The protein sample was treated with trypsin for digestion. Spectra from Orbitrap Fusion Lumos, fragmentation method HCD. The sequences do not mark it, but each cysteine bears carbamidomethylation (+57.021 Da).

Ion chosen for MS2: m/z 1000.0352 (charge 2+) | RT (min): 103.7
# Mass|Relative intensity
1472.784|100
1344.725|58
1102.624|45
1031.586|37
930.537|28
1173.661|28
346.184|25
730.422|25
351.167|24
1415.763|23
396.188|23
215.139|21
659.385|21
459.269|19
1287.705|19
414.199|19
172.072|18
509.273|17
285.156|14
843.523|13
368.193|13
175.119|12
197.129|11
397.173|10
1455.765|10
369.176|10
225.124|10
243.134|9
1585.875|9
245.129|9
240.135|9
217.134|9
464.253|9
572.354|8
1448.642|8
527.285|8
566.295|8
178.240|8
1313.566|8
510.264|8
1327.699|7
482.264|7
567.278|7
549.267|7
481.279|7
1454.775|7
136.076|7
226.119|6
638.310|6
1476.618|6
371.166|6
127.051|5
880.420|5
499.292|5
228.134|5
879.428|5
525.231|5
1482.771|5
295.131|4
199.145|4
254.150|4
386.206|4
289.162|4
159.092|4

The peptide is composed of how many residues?
21 residues.

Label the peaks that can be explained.
1472.78	y16+
1344.73	y14+
1102.62	y11+
1031.59	y10+
930.54	y9+
1173.66	y12+
346.18	y3+
730.42	y7+
1415.76	y15+
396.19	b4-H2O+
215.14	a2+
659.39	y6+
459.27	y4+
1287.71	y13+
414.20	b4+
172.07	int GN
509.27	b5-H2O+
285.16	int IGN
175.12	y1+
397.17	b4-NH3+
1455.77	y16-NH3+
225.12	b2-H2O+
243.13	b2+
1585.88	y17+
572.35	y5+
527.29	b5+
566.30	b6-H2O+
1327.70	y14-NH3+
567.28	b6-NH3+
1454.78	y16-H2O+
638.31	b7-NH3+
880.42	b10-NH3+
499.29	a5+
228.13	int NI
879.43	b10-H2O+
386.21	a4+
289.16	y2+

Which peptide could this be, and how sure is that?
EIGNIGAGNAATSLASLLGNR
Certainty: very high

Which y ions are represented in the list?
y1, y2, y3, y4, y5, y6, y7, y9, y10, y11, y12, y13, y14, y15, y16 and y17.

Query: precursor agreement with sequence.
The error is +3.2 ppm relative to the theoretical m/z of 1000.0320.